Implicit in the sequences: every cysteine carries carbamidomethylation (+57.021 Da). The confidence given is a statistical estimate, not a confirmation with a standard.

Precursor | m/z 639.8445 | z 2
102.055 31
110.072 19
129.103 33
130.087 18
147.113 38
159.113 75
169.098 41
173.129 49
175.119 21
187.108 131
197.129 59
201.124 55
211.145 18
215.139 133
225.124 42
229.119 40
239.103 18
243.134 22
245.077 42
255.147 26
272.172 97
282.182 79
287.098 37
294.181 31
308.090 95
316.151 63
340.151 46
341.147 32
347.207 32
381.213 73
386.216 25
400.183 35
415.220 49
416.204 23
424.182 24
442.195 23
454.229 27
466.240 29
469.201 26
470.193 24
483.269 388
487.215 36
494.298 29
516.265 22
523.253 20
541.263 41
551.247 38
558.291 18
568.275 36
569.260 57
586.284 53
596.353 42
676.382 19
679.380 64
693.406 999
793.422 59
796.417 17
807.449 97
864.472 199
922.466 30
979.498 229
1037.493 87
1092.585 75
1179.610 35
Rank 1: VSLDGNPLPNPR [near certain]
Molecular formula: C55H91N17O18
Precursor error: +1.3 ppm
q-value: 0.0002
Species: Ixodes scapularis
Identified fragments:
102.055 31 n/a
110.072 19 n/a
129.103 33 n/a
130.087 18 n/a
147.113 38 n/a
159.113 75 a2
169.098 41 b2-H2O
173.129 49 internal SL-CO
175.119 21 y1
187.108 131 b2
197.129 59 n/a
201.124 55 internal SL
211.145 18 internal PL
215.139 133 n/a
225.124 42 n/a
229.119 40 internal LD
239.103 18 n/a
243.134 22 n/a
245.077 42 n/a
255.147 26 y2-NH3
272.172 97 y2
282.182 79 b3-H2O
287.098 37 internal DGN
294.181 31 n/a
308.090 95 n/a
316.151 63 internal SLD
340.151 46 n/a
341.147 32 n/a
347.207 32 y6^2
381.213 73 n/a
386.216 25 y3
400.183 35 internal LDGN
415.220 49 b4
416.204 23 n/a
424.182 24 n/a
442.195 23 n/a
454.229 27 b5-H2O
466.240 29 y4-NH3
469.201 26 n/a
470.193 24 n/a
483.269 388 y4
487.215 36 n/a
494.298 29 n/a
516.265 22 n/a
523.253 20 n/a
541.263 41 n/a
551.247 38 n/a
558.291 18 a6
568.275 36 b6-H2O
569.260 57 b6-NH3
586.284 53 b6
596.353 42 y5
676.382 19 y6-NH3
679.380 64 n/a
693.406 999 y6
793.422 59 n/a
796.417 17 b8
807.449 97 y7
864.472 199 y8
922.466 30 n/a
979.498 229 y9
1037.493 87 n/a
1092.585 75 y10
1179.610 35 y11

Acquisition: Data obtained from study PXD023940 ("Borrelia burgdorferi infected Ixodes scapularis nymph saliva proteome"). The sample: organism: Ixodes scapularis; material: saliva. The peptides come from proteins digested with trypsin. Instrument for these spectra: Q Exactive.